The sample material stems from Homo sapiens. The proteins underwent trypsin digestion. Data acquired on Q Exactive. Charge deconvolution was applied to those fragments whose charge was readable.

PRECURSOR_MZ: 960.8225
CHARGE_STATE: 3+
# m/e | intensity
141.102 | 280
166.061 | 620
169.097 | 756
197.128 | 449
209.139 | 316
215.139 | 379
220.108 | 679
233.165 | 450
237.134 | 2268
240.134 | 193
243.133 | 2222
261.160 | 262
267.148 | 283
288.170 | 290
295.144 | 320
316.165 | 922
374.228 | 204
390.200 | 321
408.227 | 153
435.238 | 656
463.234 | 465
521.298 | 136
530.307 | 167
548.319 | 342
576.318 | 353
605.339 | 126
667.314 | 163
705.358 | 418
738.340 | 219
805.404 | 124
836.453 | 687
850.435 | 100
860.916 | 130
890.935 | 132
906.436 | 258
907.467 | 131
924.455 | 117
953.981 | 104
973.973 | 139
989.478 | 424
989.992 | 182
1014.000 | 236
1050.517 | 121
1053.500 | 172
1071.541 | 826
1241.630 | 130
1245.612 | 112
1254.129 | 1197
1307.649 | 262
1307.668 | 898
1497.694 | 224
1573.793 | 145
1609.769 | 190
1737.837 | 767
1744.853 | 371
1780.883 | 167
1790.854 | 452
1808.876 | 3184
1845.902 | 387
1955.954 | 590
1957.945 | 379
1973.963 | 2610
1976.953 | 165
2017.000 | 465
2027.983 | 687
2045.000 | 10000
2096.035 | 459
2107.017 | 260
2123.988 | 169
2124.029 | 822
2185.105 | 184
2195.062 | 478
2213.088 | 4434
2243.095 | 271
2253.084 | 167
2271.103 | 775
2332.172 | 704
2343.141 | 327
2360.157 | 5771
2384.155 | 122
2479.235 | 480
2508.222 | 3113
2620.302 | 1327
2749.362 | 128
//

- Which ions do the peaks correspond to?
  374.228 = y3 +LEL; 521.298 = y4 +F; 836.453 = y7 +PAF; 1573.793 = y14; 237.134 = b2 +VH; 435.238 = b4 +PT; 548.319 = b5 +L; 605.339 = b6 +G; 850.435 = b9 +SGT; 1050.517 = b11 +AE; 1307.668 = b13 +TR; 1744.853 = b17; 1845.902 = b18 +T; 1973.963 = b19 +Q; 2045.000 = b20 +A; 1071.541 = b21++ +P; 2213.088 = b22 +A; 2360.157 = b23 +F; 1254.129 = b24++ +F; 2620.302 = b25 +L; 2749.362 = b26 +E; 243.133 = y2-H2O; 907.467 = y16-NH3++; 530.307 = b5-H2O; 1955.954 = b19-H2O; 2027.983 = b20-NH3; 1014.000 = b20-H2O++; 2124.029 = b21-H2O; 2195.062 = b22-H2O; 2343.141 = b23-NH3; 1245.612 = b24-NH3++; 209.139 = a2; 2017.000 = a20; 2185.105 = a22; 2332.172 = a23; 141.102 = internal-AP-CO; 169.097 = internal-AP; 197.128 = internal-TL-H2O; 215.139 = internal-TL; 233.165 = internal-FL-CO; 240.134 = internal-APA; 261.160 = internal-FL; 267.148 = internal-FF-CO; 295.144 = internal-FF; 316.165 = internal-PAF; 390.200 = internal-FLE; 408.227 = internal-FFL; 463.234 = internal-PAFF; 576.318 = internal-PAFFL; 705.358 = internal-PAFFLE

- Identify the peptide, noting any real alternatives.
  #1 VHPTLGSGTAETRPPENTQAPAFFLEL, 99%

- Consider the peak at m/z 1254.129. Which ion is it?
  You are looking at b24++ at m/z 1254.129, which corresponds to the first 24 residues (VHPTLGSGTAETRPPENTQAPAFF), charge 2+.